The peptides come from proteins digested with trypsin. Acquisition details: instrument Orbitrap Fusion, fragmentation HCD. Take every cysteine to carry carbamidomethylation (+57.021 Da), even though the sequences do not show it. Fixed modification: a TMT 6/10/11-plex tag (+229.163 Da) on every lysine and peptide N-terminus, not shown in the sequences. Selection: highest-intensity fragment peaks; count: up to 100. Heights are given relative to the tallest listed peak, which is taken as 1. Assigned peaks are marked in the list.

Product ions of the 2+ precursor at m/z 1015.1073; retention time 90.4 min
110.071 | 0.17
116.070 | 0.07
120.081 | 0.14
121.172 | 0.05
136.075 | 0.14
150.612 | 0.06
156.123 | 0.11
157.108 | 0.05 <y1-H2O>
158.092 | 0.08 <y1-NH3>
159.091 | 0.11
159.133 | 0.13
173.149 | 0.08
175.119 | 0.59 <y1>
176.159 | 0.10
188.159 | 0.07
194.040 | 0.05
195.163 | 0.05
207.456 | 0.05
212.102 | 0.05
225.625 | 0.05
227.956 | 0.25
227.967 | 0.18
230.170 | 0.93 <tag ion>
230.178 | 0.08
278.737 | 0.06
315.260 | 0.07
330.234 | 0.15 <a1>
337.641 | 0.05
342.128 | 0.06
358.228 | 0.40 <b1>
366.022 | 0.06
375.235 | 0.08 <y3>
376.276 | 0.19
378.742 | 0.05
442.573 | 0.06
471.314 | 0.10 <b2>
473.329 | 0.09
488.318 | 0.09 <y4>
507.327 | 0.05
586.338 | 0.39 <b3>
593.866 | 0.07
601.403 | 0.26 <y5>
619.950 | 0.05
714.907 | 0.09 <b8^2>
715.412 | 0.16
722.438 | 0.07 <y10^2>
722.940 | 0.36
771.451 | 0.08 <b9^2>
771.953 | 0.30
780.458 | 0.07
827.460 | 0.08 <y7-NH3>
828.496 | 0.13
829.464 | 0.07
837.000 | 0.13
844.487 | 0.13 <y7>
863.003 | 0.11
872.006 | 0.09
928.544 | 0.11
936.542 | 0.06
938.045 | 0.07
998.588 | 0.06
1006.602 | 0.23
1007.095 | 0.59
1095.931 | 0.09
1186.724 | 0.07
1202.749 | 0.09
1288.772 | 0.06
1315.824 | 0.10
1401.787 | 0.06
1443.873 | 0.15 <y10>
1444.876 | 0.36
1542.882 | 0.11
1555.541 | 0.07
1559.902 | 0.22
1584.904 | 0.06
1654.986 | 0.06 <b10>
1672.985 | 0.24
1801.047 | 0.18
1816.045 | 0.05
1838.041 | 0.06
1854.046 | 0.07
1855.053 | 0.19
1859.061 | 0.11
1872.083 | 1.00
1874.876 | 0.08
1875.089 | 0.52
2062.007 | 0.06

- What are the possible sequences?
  {"QLDELKNELLSLR": "99%"}

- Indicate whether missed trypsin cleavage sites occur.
  The chain stayed uncut after K6, which makes 1.